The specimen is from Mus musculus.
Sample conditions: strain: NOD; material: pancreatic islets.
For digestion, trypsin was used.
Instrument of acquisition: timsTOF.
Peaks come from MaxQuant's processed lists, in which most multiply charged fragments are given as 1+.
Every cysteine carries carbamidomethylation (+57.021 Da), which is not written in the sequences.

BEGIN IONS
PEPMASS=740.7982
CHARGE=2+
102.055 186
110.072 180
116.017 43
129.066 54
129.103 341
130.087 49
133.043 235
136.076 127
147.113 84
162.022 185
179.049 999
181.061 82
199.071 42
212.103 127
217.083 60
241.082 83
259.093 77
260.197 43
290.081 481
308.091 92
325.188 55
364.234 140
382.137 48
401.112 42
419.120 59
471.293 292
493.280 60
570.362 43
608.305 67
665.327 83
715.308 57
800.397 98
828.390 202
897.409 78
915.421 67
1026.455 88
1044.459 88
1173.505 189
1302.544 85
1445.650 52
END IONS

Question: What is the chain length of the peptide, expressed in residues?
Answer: Residue count: 12.

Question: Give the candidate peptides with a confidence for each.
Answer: IIHEDGYSEEEC - 99%

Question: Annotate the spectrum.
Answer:
E immonium: 102.06
H immonium: 110.07
C(cam) immonium: 133.04
Y immonium: 136.08
y1: 179.05
internal-SE-H2O: 199.07
internal-SE: 217.08
internal-EE-H2O: 241.08
internal-EE: 259.09
y2-H2O: 290.08
y2: 308.09
b3: 364.23
internal-HED: 382.14
y3-H2O: 419.12
b4: 493.28
b5: 608.31
b6: 665.33
a7: 800.40
b7: 828.39
b8-H2O: 897.41
b8: 915.42
b9-H2O: 1026.46
b9: 1044.46
b10: 1173.51
b11: 1302.54

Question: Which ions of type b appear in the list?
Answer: b3, b4, b5, b6, b7, b8, b9, b10 and b11.

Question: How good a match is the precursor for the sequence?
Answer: Against the calculated m/z of 740.7985, the error is -0.4 ppm.

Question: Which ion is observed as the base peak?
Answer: At m/z 179.049 the ion is y1, which denotes the last residue (C), charge 1+.

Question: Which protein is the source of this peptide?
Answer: Guanine nucleotide-binding protein G(i) subunit alpha-2 (Gnai2, P08752), residues 55 to 66.